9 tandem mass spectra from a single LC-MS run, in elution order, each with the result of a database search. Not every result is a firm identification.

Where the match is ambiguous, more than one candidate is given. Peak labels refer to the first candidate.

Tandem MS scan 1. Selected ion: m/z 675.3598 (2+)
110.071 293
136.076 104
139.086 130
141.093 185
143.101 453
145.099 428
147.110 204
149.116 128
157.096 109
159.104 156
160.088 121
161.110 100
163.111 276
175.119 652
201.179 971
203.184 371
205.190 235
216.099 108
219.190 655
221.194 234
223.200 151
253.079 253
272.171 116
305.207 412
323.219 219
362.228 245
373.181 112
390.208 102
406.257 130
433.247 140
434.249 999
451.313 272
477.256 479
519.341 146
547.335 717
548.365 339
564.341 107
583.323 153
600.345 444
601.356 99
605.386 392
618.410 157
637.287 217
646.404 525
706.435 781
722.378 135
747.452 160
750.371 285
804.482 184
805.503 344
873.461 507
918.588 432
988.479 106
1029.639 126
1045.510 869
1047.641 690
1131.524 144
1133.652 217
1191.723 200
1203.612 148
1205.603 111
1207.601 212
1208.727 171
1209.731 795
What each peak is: 175.12 y_1, 390.21 y_3, 600.35 y_5, 873.46 y_7, 988.48 y_8, 362.23 b_1, 477.26 b_2, 637.29 b_3, 750.37 b_4, 373.18 y_3-NH3, 583.32 y_5-NH3, 722.38 a_4
Candidates, best first:
- (itraq8)-GDC(cam)IPISQR, probability 0.99
Calculated monoisotopic mass: 1348.7076 Da
Mass error: -1.9 ppm
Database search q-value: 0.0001
Observed mass: 1348.705 Da
Residues the ladder does not order: P5-I6, S7-Q8

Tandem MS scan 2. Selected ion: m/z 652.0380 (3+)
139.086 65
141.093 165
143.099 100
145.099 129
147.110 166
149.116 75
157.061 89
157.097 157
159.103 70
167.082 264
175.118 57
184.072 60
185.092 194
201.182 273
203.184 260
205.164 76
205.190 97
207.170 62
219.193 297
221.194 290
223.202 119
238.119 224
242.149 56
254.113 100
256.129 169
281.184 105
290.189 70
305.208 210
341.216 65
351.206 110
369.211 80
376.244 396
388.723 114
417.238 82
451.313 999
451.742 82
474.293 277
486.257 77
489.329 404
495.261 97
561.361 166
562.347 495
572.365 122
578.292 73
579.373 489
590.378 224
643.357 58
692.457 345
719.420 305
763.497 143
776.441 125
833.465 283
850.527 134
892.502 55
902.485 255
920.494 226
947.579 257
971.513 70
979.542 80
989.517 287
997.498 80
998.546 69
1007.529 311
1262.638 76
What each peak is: 451.31 y_1, 579.37 y_2, 290.19 y_2 2+, 692.46 y_3, 763.50 y_4, 850.53 y_5, 947.58 y_6, 474.29 y_6 2+, 376.24 b_1, 489.33 b_2, 590.38 b_3, 719.42 b_4, 776.44 b_5, 833.47 b_6, 920.49 b_7, 1007.53 b_8, 1262.64 b_11, 561.36 y_2-H2O, 562.35 y_2-NH3, 572.37 b_3-H2O, 902.49 b_7-H2O, 989.52 b_8-H2O, 892.50 a_7, 157.10 int(SP-CO), 167.08 int(SP-H2O), 185.09 int(SP), 238.12 int(PSA-H2O), 242.15 int(LQ), 256.13 int(PSA), 369.21 int(PSAL)
Candidates, best first:
- (itraq8)-ALTEGGSSPSALQK(itraq8), probability 0.99
Calculated monoisotopic mass: 1953.0992 Da
Mass error: -3.6 ppm
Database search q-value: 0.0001
Observed mass: 1953.092 Da
Residues the ladder does not order: none

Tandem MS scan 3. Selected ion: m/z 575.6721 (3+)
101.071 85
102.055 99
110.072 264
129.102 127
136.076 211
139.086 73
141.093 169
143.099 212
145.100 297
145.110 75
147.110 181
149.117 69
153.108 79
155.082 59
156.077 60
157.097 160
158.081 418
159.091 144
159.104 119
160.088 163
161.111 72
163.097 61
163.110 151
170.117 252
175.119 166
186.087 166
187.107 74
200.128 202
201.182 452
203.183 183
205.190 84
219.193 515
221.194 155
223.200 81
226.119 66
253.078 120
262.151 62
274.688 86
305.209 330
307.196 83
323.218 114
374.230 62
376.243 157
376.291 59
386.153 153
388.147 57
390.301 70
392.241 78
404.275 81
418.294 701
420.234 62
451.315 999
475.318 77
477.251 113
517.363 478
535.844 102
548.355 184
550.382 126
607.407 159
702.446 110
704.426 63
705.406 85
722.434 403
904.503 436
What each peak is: 451.32 y_1, 550.38 y_2, 607.41 y_3, 722.43 y_4, 418.29 b_1, 517.36 b_2, 702.45 b_4, 904.50 b_6, 704.43 y_4-H2O, 705.41 y_4-NH3, 390.30 a_1, 388.15 int(GQSD), 101.07 Imm-Q, 305.21 tag ion
Candidates, best first:
- (itraq8)-LVGQSDVN(deam)GVK(itraq8), probability 0.90
Calculated monoisotopic mass: 1723.9930 Da
Mass error: +0.9 ppm
Observed mass: 1723.994 Da
Residues the ladder does not order: G3-Q4, S5-D6

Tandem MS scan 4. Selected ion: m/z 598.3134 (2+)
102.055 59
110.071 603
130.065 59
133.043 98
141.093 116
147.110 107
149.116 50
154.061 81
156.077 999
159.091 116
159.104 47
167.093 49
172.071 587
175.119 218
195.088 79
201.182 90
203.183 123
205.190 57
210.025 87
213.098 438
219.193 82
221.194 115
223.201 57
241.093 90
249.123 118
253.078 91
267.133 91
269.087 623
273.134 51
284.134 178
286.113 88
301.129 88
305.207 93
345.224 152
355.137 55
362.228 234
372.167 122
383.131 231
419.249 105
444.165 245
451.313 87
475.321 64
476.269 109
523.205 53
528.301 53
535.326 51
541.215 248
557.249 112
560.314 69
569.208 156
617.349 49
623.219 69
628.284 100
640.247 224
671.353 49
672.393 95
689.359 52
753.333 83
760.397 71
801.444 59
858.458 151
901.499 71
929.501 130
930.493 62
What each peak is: 267.13 y_2, 419.25 b_1, 476.27 b_2, 672.39 b_4, 801.44 b_5, 858.46 b_6, 929.50 b_7, 102.06 y_1-H2O, 249.12 y_2-H2O, 901.50 a_7
Candidates, best first:
- (itraq8)-NGPVEGAFT, probability 0.80
Observed mass: 1194.612 Da

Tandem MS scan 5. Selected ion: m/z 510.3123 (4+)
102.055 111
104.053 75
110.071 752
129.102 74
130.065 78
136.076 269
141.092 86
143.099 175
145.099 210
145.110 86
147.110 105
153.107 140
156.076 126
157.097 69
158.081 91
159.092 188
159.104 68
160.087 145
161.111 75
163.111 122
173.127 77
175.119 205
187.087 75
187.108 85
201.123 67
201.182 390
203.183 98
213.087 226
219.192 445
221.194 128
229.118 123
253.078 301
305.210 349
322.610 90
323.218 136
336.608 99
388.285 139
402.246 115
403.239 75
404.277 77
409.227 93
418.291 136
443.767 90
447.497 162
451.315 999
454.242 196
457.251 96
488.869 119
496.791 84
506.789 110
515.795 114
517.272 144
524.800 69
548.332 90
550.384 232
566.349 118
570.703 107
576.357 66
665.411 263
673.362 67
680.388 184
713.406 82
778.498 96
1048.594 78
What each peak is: 451.32 y_1, 550.38 y_2, 665.41 y_3, 778.50 y_4, 403.24 b_5 2+, 1048.59 b_8, 524.80 b_8 2+, 443.77 b_6-H2O 2+, 515.80 b_8-H2O 2+, 102.06 Imm-E, 305.21 tag ion
Candidates, best first:
- K(itraq8)AAETVSGLVLDVK(itraq8), probability 0.55
- (itraq8)-KAAETVSGLVLDVK(itraq8), probability 0.30
Too few site-determining ions to place the modification firmly.
Observed mass: 2037.220 Da

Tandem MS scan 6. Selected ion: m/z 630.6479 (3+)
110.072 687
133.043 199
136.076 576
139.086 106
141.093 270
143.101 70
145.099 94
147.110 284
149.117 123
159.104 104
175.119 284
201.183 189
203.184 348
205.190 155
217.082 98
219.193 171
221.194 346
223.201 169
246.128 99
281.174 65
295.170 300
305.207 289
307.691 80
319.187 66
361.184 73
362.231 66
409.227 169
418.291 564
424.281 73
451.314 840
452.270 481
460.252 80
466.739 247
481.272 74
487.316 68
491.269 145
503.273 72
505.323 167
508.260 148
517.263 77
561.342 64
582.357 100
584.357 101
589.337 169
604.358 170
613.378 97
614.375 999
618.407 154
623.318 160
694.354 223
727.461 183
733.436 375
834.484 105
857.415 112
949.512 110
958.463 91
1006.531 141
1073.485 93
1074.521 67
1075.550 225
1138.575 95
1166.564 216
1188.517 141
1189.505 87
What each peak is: 175.12 y_1, 361.18 y_3, 460.25 y_4, 623.32 y_5, 694.35 y_6, 857.42 y_7, 958.46 y_8, 1073.49 y_9, 1188.52 y_10, 589.34 b_2, 295.17 b_2 2+, 409.23 b_4 2+, 466.74 b_5 2+, 517.26 b_6 2+, 508.26 b_6-H2O 2+, 424.28 a_1, 561.34 a_2, 110.07 Imm-H, 136.08 Imm-Y
Candidates, best first:
- (itraq8)-FHLDDTYAYVGER, probability 0.99
Calculated monoisotopic mass: 1888.9262 Da
Mass error: -2.3 ppm
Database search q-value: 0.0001
Observed mass: 1888.922 Da
Residues the ladder does not order: F1-H2, G11-E12

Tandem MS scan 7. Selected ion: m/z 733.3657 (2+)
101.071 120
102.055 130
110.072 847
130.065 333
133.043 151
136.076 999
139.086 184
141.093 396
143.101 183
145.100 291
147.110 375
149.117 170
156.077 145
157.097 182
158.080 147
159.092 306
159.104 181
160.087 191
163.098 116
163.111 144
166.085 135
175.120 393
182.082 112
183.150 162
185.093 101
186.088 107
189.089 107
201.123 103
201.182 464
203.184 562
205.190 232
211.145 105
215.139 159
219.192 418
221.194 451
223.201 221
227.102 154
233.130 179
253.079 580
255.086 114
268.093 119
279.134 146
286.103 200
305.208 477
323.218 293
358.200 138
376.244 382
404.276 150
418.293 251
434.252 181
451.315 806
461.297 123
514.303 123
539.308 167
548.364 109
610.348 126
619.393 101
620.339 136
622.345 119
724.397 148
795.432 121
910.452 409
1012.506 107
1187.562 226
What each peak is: 166.09 y_1, 376.24 b_1, 539.31 b_2, 610.35 b_3, 724.40 b_4, 795.43 b_5, 910.45 b_6, 1187.56 b_9, 136.08 Imm-Y
Candidates, best first:
- (itraq8)-AYANADYGGIF, probability 0.90
Calculated monoisotopic mass: 1464.7192 Da
Mass error: -1.6 ppm
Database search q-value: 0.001
Observed mass: 1464.717 Da
Residues the ladder does not order: Y7-G9

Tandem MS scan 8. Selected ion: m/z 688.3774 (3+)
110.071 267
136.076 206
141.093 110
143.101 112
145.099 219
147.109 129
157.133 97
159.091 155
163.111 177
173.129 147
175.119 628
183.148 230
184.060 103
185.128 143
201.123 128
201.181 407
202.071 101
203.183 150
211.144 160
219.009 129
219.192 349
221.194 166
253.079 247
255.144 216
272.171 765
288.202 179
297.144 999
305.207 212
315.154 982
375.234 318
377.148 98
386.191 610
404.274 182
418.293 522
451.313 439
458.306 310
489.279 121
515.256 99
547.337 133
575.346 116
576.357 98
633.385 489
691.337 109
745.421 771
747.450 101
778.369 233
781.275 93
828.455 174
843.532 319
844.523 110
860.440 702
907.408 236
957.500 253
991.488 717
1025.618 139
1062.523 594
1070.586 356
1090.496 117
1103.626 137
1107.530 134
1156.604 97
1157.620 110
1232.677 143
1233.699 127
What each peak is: 175.12 y_1, 288.20 y_2, 375.23 y_3, 489.28 y_4, 691.34 y_6, 778.37 y_7, 907.41 y_8, 1107.53 y_10, 418.29 b_1, 576.36 b_3, 633.39 b_4, 843.53 b_6, 1090.50 y_10-NH3, 1025.62 b_8-H2O
Candidates, best first:
- (itraq8)-LSAGPILSLESSN(deam)NSLR, probability 0.85
- (itraq8)-LSAGPILSLESSNN(deam)SLR, probability 0.10
Too few site-determining ions to place the modification firmly.
Calculated monoisotopic mass: 2062.1213 Da
Mass error: -5.3 ppm
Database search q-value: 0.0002
Observed mass: 2062.110 Da
Residues the ladder does not order: S2-A3, P5-I6, S8-L9, S12-N13

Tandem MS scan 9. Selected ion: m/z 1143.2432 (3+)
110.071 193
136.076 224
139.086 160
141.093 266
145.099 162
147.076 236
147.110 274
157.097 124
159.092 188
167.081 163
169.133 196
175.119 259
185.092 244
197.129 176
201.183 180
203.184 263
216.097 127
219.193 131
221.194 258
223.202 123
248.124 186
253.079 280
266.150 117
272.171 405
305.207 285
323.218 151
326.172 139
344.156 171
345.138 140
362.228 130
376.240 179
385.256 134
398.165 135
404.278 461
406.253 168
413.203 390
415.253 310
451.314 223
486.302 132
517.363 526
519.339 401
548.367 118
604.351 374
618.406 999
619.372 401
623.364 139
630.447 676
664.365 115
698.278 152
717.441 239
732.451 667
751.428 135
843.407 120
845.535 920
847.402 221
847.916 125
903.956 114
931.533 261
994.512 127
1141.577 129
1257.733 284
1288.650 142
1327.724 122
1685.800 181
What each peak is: 175.12 y_1, 272.17 y_2, 385.26 y_3, 486.30 y_4, 623.36 y_5, 751.43 y_6, 994.51 y_8, 1141.58 y_9, 1288.65 y_10, 1685.80 y_14, 843.41 y_14 2+, 362.23 b_1, 619.37 b_4, 732.45 b_5, 845.54 b_6, 1257.73 b_10, 326.17 int(IDP), 398.17 int(PDGQ), 413.20 int(PSID), 698.28 int(PVEC(cam)PD), 110.07 Imm-H
Candidates, best first:
- (itraq8)-GTGVLLPSIDPVEC(cam)PDGQFFNEQHTLPR, probability 0.99
Calculated monoisotopic mass: 3426.7185 Da
Mass error: -3.1 ppm
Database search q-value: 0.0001
Observed mass: 3426.708 Da
Residues the ladder does not order: T2-V4, P7-D10, P11-C14, P15-Q18, N21-E22

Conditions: The sample material stems from Penaeus vannamei. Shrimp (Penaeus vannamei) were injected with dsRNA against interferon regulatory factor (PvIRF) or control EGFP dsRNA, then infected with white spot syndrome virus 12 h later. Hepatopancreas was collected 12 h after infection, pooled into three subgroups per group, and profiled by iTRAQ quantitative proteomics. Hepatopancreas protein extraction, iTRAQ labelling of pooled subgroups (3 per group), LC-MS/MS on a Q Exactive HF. Experimental condition: material: hepatopancreas; treatment: white spot syndrome virus infection; time: 12 h post infection. The proteins underwent trypsin digestion. Recorded on Q Exactive HF.